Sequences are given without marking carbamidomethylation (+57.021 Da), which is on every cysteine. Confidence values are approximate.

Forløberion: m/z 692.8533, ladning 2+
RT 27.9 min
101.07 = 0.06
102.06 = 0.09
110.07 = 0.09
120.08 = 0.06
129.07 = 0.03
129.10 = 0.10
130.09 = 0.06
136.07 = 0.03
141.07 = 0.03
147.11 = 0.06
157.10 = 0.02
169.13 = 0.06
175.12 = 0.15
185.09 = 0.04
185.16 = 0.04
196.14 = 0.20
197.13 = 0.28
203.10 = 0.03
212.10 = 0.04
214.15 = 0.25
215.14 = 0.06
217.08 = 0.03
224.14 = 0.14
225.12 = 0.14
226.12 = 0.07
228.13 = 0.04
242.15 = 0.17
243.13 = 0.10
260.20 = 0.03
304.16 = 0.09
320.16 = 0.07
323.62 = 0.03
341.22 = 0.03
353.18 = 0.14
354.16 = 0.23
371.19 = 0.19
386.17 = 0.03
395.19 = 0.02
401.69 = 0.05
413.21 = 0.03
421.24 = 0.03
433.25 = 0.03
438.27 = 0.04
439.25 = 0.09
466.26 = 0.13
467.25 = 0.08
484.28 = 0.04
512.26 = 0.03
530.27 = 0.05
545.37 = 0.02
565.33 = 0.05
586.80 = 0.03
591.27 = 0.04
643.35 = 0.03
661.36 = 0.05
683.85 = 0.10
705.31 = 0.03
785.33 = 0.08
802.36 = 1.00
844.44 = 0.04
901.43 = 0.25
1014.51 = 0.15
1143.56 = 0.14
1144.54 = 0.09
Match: QLEIVPNSAEER (confidence 99%)
Mods: none
Chemical formula: C58H97N17O22
Monoisotopic mass: 1383.6994 Da
Error: -5.3 ppm
Bonds covered: 8 of 11
Cleavage: one end was not made by the enzyme
Order not shown by the fragments: Q1-L2, S8-E10
Annotated peaks:
101.07  a1
102.06  E immonium
169.13  internal-VP-CO
175.12  y1
197.13  internal-VP
212.10  internal-PN
214.15  a2
215.14  internal-LE-CO
224.14  b2-H2O
225.12  b2-NH3
242.15  b2
243.13  internal-LE
304.16  y2
353.18  b3-H2O
354.16  b3-NH3
371.19  b3
401.69  y7(2+)
439.25  internal-EIVP
466.26  b4-H2O
467.25  b4-NH3
484.28  b4
565.33  b5-H2O
591.27  y5
683.85  precursor-H2O(2+)
705.31  y6
785.33  y7-NH3
802.36  y7
901.43  y8
1014.51  y9
1143.56  y10

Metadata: Material from Saccharomycopsis capsularis was analysed. Experimental condition: strain: CBS5638; material: cells; time: 3 days (vegetative growth); medium: YPD agar. Protein digestion was performed with trypsin. Acquisition: HCD on Q Exactive.